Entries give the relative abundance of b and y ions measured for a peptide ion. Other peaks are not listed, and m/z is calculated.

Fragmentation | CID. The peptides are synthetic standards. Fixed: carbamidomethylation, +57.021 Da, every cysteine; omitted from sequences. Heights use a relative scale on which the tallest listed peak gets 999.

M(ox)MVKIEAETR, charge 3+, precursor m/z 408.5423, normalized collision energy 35
175.119 48 y1
203.108 207 y3++
238.627 56 y4++
253.627 5 b4++
276.167 277 y2
279.083 206 b2
303.148 46 y5++
310.169 55 b5++
359.690 97 y6++
374.690 151 b6++
378.152 201 b3
405.209 7 y3
423.738 250 y7++
473.272 999 y8++
474.730 84 b8++
476.246 455 y4
506.247 77 b4
525.254 36 b9++
538.792 261 y9++
605.289 109 y5
619.331 53 b5
718.373 58 y6
748.373 25 b6
819.410 8 b7
846.468 4 y7
945.536 4 y8
948.453 2 b8

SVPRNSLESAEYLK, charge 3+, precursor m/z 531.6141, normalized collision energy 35
187.108 55 b2
212.134 1 y3++
260.197 3 y2
277.656 2 b5++
284.160 6 b3
312.174 1 y5++
321.172 1 b6++
355.690 11 y6++
377.714 33 b7++
420.211 14 y7++
423.260 5 y3
440.262 3 b4
442.235 32 b8++
485.751 12 b9++
520.269 31 y9++
521.270 10 b10++
552.303 16 y4
554.305 1 b5
585.791 6 b11++
623.340 20 y5
641.337 3 b6
655.341 9 y11++
667.323 6 b12++
703.867 999 y12++
710.372 49 y6
723.865 15 b13++
753.402 2 y13++
754.421 12 b7
839.415 49 y7
883.463 5 b8
952.499 1 y8
1039.531 1 y9
1170.575 1 b11

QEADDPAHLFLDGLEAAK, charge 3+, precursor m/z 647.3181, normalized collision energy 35
218.150 5 y2
258.108 10 b2
266.160 4 y5++
289.187 19 y3
329.146 8 b3
352.185 16 y7++
408.727 41 y8++
418.230 33 y4
432.678 16 b8++
444.173 7 b4
489.220 28 b9++
531.314 33 y5
559.199 70 b5
562.754 6 b10++
588.335 120 y6
607.332 91 y11++
619.296 27 b11++
656.252 2 b6
676.810 6 b12++
691.377 999 y13++
703.362 248 y7
705.320 24 b13++
727.289 9 b7
748.891 132 y14++
806.404 138 y15++
816.446 184 y8
826.384 11 b15++
841.923 193 y16++
861.902 6 b16++
864.348 6 b8
897.421 18 b17++
906.444 13 y17++
963.515 118 y9
977.432 1 b9
1076.599 52 y10
1213.658 1 y11
1237.585 4 b11

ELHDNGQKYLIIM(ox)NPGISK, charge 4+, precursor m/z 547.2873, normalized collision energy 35
174.118 2 y3++
234.145 60 y2
243.134 26 b2
248.114 10 b4++
251.155 87 y5++
305.135 7 b5++
308.151 38 b8+++
308.177 38 y6++
333.646 11 b6++
347.229 27 y3
362.505 16 b9+++
380.193 18 b3
381.694 214 y7++
400.200 45 b10+++
404.250 65 y4
438.236 377 y8++
461.723 40 b8++
464.935 25 y12+++
475.589 191 b12+++
494.778 20 y9++
495.220 35 b4
501.303 365 y5
507.622 27 y13+++
524.601 999 b13+++
526.629 148 y14+++
551.320 4 y10++
562.615 34 b14+++
599.796 225 b10++
609.263 17 b5
613.973 42 b16+++
615.346 592 y6
632.852 38 y11++
648.672 144 y17+++
651.668 72 b17+++
656.338 966 b11++
666.284 12 b6
680.679 66 b18+++
696.900 67 y12++
712.880 402 b12++
762.381 399 y7
789.440 18 y14++
794.343 24 b7
843.419 112 b14++
846.461 9 y15++
875.466 92 y8
920.457 41 b16++
922.438 6 b8
988.550 3 y9
1020.515 2 b18++

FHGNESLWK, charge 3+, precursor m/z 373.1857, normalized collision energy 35
143.071 6 b2++
147.113 86 y1
167.100 7 y2++
223.642 97 y3++
228.603 59 b4++
267.158 220 y4++
285.135 88 b2
293.124 607 b5++
331.679 36 y5++
333.192 524 y2
336.640 599 b6++
342.156 20 b3
393.182 128 b7++
417.211 14 y7++
446.276 999 y3
456.199 121 b4
485.741 63 y8++
486.222 82 b8++
533.308 535 y4
585.242 134 b5
662.351 3 y5
672.274 47 b6
785.358 10 b7